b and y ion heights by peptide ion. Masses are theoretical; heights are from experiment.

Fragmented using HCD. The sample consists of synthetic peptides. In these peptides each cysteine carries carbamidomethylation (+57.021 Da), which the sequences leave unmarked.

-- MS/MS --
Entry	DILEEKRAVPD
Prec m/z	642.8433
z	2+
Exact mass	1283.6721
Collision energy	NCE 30
229.1183: 310 b2
231.0975: 999 y2
330.1660: 30 y3
342.2024: 80 b3
343.2032: 10 y6++
407.7245: 20 y7++
442.7455: 10 b7++
471.2449: 40 b4
472.2458: 50 y8++
478.2640: 40 b8++
527.7982: 110 b9++
528.7878: 320 y9++
557.3042: 60 y5
576.3246: 50 b10++
585.3299: 110 y10++
600.2875: 20 b5
685.3992: 130 y6
814.4418: 150 y7
884.4836: 20 b7
943.4843: 250 y8
955.5208: 50 b8
1054.5891: 470 b9
1056.5684: 180 y9

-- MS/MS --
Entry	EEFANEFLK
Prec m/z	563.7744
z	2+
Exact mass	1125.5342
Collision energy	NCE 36
147.1128: 569 y1
259.0925: 390 b2
260.1969: 529 y2
406.1609: 30 b3
407.2653: 539 y3
434.7318: 30 y7++
536.3079: 290 y4
650.3508: 789 y5
721.3879: 999 y6
868.4564: 490 y7
997.4989: 20 y8

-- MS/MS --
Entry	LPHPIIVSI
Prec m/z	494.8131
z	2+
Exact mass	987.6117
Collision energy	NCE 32
110.0706: 80 Imm-H
132.1019: 529 y1
211.1441: 90 b2
219.1339: 999 y2
279.6736: 30 b5++
318.2024: 30 y3
336.2156: 20 b6++
348.2030: 490 b3
429.2658: 30 b8++
445.2558: 110 b4
558.3398: 330 b5
671.4239: 559 b6
770.4923: 300 b7
857.5244: 90 b8

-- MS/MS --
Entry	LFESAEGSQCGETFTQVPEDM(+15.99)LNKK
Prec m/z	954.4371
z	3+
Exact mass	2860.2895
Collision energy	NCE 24
261.1598: 749 b2
390.2024: 375 b3
495.7499: 500 y8++
548.2715: 125 b5
677.3141: 125 b6
876.9273: 125 y15++
949.4261: 375 b9
956.9426: 250 y16++
990.4924: 999 y8
1020.9719: 125 y17++
1064.4879: 250 y18++
1092.9987: 999 y19++
1157.5199: 749 y20++
1193.0385: 375 y21++
1236.5544: 624 y22++
1301.0758: 624 y23++

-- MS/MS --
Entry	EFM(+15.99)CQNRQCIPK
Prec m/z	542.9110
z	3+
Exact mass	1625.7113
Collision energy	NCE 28
147.1128: 130 y1
244.1656: 450 y2
277.1183: 20 b2
401.2236: 80 y6++
458.2451: 270 y7++
522.2744: 290 y8++
602.2897: 999 y9++
675.8074: 460 y10++
749.3416: 30 y11++

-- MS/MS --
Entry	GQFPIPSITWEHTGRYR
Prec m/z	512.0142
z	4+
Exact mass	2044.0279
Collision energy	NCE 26
186.0873: 250 b2
333.1557: 60 b3
395.2094: 20 y6++
402.5319: 10 y9+++
430.2085: 10 b4
459.7307: 20 y7++
501.5881: 270 y12+++
539.2828: 30 y13+++
551.3049: 20 y4
552.7703: 50 y8++
571.6337: 70 y14+++
603.2941: 100 y9++
620.6566: 250 y15+++
659.8362: 40 y10++
703.3522: 70 y11++
751.8786: 999 y12++
808.4206: 70 y13++
856.9470: 20 y14++

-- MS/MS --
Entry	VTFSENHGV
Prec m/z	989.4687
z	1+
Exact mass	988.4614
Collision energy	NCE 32
201.1234: 150 b2
312.1666: 999 y3
426.2096: 400 y4
555.2521: 130 y5
642.2842: 430 y6
678.3093: 160 b6
789.3526: 270 y7
815.3682: 569 b7
872.3897: 400 b8
890.4003: 260 y8

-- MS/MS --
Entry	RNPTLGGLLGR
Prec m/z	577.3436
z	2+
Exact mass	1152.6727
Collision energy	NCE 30
175.1190: 799 y1
271.1513: 400 b2
348.6930: 50 b7++
442.2716: 60 y9++
572.3515: 140 y6
582.3358: 80 b5
696.3787: 290 b7
809.4628: 500 b8
883.5359: 999 y9
922.5469: 320 b9
979.5684: 350 b10
997.5789: 859 y10

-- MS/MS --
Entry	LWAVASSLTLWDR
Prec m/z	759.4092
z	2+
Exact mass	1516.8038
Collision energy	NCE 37
175.1190: 679 y1
290.1459: 120 y2
300.1707: 999 b2
371.2078: 619 b3
476.2252: 70 y3
589.3093: 110 y4
690.3569: 200 y5
803.4410: 120 y6
890.4730: 230 y7
977.5051: 529 y8
1048.5422: 779 y9
1147.6106: 350 y10
1218.6477: 679 y11

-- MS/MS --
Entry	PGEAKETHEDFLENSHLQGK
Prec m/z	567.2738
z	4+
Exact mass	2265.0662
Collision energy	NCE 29
147.1128: 476 y1
155.0815: 333 b2
204.1343: 428 y2
284.1241: 190 b3
291.6715: 143 y5++
332.1928: 143 y3
335.1876: 143 y6++
355.1612: 238 b4
392.2090: 238 y7++
414.5193: 95 b11+++
425.7063: 333 b8++
445.2769: 333 y4
456.7303: 95 y8++
490.2276: 238 b9++
495.2282: 143 b13+++
513.2723: 95 y9++
518.5829: 190 y13+++
547.7411: 428 b10++
552.2655: 428 y14+++
582.3358: 238 y5
586.8066: 333 y10++
595.2797: 95 y15+++
621.2753: 571 b11++
637.9780: 95 y16+++
644.3200: 190 y11++
645.6342: 95 b17+++
669.3679: 143 y6
677.8173: 285 b12++
688.3203: 143 b18+++
707.3275: 238 b19+++
708.8413: 333 y12++
713.3464: 238 b7
723.6784: 999 y19+++
742.3386: 380 b13++
777.3708: 143 y13++
783.4108: 333 y7
799.3601: 238 b14++
827.8947: 143 y14++
912.4534: 333 y8

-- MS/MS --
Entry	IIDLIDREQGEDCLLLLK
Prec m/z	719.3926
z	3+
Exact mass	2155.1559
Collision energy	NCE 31
147.1128: 110 y1
227.1754: 270 b2
260.1969: 180 y2
342.2024: 300 b3
373.2809: 120 y3
455.2864: 40 b4
486.3650: 60 y4
599.4490: 20 y5
737.3901: 70 y12++
759.4797: 60 y6
779.3643: 70 b13++
794.9036: 130 y13++
835.9064: 30 b14++
851.4456: 220 y14++
874.5067: 40 y7
907.9877: 200 y15++
965.5012: 999 y16++
968.5411: 10 b8
1022.0432: 180 y17++
1060.5707: 40 y9
1557.7213: 40 b13
1670.8054: 20 b14
1783.8895: 10 b15